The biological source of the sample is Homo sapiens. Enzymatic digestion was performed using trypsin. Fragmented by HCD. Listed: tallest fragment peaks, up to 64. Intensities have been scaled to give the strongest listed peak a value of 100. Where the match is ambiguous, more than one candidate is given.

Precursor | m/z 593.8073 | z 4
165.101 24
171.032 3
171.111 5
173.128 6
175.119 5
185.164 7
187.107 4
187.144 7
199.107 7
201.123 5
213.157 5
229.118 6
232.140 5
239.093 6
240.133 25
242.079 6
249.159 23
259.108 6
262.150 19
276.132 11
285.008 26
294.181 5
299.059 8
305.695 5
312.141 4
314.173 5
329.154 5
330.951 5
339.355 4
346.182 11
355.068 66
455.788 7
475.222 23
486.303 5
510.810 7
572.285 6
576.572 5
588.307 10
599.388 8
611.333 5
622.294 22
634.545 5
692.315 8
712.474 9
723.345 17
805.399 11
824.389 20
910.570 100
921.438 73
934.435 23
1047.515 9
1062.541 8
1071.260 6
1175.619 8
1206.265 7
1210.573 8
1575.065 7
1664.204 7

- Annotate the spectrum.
  175.12 y1 +R, 232.14 y2 +G, 346.18 y3 +N, 475.22 y4 +E, 622.29 y5 +F, 723.35 y6 +T, 824.39 y7 +T, 921.44 y8 +P, 1210.57 b9, 329.15 y3-NH3, 249.16 a2

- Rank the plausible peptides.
  1. YLGRWYEIEKIPTTFENGR [0.98]